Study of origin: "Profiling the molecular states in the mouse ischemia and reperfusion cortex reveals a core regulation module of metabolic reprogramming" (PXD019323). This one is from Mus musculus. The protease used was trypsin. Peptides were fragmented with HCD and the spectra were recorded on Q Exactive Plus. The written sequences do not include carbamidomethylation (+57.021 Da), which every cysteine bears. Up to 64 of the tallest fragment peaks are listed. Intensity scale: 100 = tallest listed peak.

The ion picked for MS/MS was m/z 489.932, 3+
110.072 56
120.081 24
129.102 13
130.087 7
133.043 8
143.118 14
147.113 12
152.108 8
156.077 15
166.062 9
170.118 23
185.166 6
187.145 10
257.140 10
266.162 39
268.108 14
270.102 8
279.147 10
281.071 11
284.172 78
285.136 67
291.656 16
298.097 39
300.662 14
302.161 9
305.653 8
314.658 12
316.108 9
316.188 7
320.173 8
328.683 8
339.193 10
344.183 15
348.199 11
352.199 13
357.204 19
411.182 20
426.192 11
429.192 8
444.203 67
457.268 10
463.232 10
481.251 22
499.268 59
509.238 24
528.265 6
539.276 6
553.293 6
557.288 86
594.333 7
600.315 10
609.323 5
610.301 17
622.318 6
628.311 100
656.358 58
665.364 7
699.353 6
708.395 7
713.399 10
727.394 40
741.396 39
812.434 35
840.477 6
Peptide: FHK[hydroxyisobutyryl]EIAVLCHK
Est. probability: 0.90
Backbone bonds with an ion: 9 of 10
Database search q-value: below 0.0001
Observed mass: 1466.774 Da
Residues whose order the peaks leave open: F1-H2
Fragment annotation:
110.072 56 immonium H
120.081 24 immonium F
129.102 13 y1-H2O
130.087 7 y1-NH3
133.043 8 immonium C(cam)
143.118 14 ?
147.113 12 y1
152.108 8 ?
156.077 15 ?
166.062 9 ?
170.118 23 ?
185.166 6 ?
187.145 10 ?
257.140 10 a2
266.162 39 y2-H2O
268.108 14 ?
270.102 8 int CH-CO
279.147 10 y4++
281.071 11 ?
284.172 78 y2
285.136 67 b2
291.656 16 ?
298.097 39 int CH
300.662 14 ?
302.161 9 ?
305.653 8 b4-H2O++
314.658 12 b4++
316.108 9 ?
316.188 7 int K[hydroxyisobutyryl]E-CO
320.173 8 y5-NH3++
328.683 8 y5++
339.193 10 ?
344.183 15 int K[hydroxyisobutyryl]E
348.199 11 ?
352.199 13 int HK[hydroxyisobutyryl]
357.204 19 ?
411.182 20 int LCH
426.192 11 y3-H2O
429.192 8 ?
444.203 67 y3
457.268 10 int K[hydroxyisobutyryl]EI
463.232 10 ?
481.251 22 ?
499.268 59 b3
509.238 24 ?
528.265 6 ?
539.276 6 y4-H2O
553.293 6 ?
557.288 86 y4
594.333 7 ?
600.315 10 a4
609.323 5 ?
610.301 17 b4-H2O
622.318 6 ?
628.311 100 b4
656.358 58 y5
665.364 7 ?
699.353 6 ?
708.395 7 ?
713.399 10 a5
727.394 40 y6
741.396 39 b5
812.434 35 b6
840.477 6 y7